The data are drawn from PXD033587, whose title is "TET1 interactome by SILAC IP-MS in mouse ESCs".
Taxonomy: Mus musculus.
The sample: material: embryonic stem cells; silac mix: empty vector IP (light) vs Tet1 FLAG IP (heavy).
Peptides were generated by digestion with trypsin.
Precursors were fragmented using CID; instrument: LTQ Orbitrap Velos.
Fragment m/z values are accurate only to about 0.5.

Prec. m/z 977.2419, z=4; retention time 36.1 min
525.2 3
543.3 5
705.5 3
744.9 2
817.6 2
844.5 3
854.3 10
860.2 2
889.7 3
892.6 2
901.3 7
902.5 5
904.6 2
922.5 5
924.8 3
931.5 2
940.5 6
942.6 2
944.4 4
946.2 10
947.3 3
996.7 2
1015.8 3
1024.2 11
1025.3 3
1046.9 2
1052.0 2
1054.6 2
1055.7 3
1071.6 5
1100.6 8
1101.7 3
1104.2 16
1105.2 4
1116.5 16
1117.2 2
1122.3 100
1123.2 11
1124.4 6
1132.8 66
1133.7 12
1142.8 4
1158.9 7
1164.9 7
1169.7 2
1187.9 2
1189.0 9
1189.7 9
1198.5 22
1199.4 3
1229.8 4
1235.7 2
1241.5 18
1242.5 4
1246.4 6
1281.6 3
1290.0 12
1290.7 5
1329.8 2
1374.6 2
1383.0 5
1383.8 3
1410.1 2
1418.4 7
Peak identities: y_17^2 = 1024.2, y_18^2 = 1104.2, y_19^2 = 1132.8, y_20^2 = 1189.0, y_21^2 = 1246.4, y_22^2 = 1290.0, y_24^2 = 1418.4, y_24^3 = 946.2, y_29^3 = 1122.3, y_31^3 = 1198.5, y_32^3 = 1241.5, b_5 = 543.3, b_10 = 1071.6, y_22-18^3 = 854.3, b_5-18 = 525.2
First choice: AIETQPNFAVAWSNLGC(+57.02)VFNAQGEIWLAIHHFEK(+8.01)
Probability correct: 99%
Formula: C174[13C]6H261N45[15N]2O49S | Intensity explained: 60% | Cleavages seen: 10 of 33 | Neutral mass: 3904.938 Da | Stretches of unproven order: A1-I2, T4-Q5, P6-V10, A11-W12, V18-K34